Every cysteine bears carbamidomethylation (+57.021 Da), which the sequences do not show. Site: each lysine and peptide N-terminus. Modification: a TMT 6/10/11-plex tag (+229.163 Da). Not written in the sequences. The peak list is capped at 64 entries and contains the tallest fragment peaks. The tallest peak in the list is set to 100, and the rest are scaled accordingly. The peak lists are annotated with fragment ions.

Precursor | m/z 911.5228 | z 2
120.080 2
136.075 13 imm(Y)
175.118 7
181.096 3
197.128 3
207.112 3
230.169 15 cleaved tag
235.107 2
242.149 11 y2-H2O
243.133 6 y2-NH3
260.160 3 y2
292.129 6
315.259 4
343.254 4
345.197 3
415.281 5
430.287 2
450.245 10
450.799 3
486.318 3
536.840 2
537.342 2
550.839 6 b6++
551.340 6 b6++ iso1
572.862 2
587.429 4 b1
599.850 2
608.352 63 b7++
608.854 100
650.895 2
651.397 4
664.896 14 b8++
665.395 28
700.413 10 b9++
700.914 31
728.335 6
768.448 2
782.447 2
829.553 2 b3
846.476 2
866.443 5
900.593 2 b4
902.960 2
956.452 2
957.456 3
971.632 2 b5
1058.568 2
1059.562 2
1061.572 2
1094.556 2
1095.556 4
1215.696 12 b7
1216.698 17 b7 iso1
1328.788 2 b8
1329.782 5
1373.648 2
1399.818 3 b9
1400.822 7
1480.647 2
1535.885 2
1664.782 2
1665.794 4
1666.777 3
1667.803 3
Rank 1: KLEAAEDIAYQL (prob. 0.99)
Molecular formula: C77[13C]8H138N16[15N]2O25
Monoisotopic mass: 1821.0290 Da
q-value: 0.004
Precursor neutral mass: 1821.031 Da
Residues whose order the peaks leave open: L2-E3, Q11-L12

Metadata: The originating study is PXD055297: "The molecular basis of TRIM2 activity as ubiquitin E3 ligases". Species in the dataset: Homo sapiens and Mus musculus. Conditions of this sample: method: TMT isobaric labelling, high pH reversed-phase fractionation, nanoLC-MS/MS DDA; fraction: fraction 11. The peptides come from proteins digested with trypsin. The peptide ions were fragmented by HCD.